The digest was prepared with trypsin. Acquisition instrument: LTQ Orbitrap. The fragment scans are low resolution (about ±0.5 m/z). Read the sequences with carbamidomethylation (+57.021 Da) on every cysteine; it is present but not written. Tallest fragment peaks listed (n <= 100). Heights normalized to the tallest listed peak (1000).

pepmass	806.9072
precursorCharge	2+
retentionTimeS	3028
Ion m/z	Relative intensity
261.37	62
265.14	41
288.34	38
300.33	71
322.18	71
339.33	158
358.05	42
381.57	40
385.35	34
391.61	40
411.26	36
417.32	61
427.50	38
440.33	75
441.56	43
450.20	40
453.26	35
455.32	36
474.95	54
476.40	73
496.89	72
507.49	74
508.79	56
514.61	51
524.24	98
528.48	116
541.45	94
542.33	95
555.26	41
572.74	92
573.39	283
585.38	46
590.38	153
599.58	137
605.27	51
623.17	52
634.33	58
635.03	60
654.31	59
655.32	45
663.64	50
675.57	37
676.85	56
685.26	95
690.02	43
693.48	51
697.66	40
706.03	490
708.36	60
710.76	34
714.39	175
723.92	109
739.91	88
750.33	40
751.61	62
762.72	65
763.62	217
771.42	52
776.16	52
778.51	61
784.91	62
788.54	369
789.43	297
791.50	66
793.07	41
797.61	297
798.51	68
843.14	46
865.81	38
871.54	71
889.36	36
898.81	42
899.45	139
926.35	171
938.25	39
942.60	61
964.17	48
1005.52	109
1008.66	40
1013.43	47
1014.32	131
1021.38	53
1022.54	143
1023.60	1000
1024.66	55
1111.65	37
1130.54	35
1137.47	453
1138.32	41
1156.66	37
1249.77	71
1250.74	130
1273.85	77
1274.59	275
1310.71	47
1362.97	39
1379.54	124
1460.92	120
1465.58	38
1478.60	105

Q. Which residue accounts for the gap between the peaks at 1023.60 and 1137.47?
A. The gap is 113.87, which matches asparagine (N), residue mass 114.04.

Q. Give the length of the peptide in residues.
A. Its length is 13 residues.

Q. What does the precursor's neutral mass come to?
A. Take the m/z, subtract 1.00728, multiply what remains by 2, and you get 1611.800 Da.

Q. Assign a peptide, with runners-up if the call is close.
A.
1. K[Label:13C(6)]VEINPPDDMEWK[Label:13C(6)] (prob. 99%)

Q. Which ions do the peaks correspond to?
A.
| m/z | ion |
|---|---|
| 339.33 | y2 |
| 599.58 | y4 |
| 714.39 | y5 |
| 926.35 | y7 |
| 1023.60 | y8 |
| 1137.47 | y9 |
| 1250.74 | y10 |
| 1379.54 | y11 |
| 1478.60 | y12 |
| 739.91 | y12++ |
| 476.40 | b4 |
| 590.38 | b5 |
| 899.45 | b8 |
| 1014.32 | b9 |
| 1274.59 | b11 |
| 322.18 | y2-NH3 |
| 1005.52 | y8-H2O |
| 573.39 | b5-NH3 |
| 1024.66 | y8 isotope |
| 1138.32 | y9 isotope |

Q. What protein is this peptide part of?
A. Protein SGT1 homolog (Sugt1, Q9CX34), residues 322 to 334.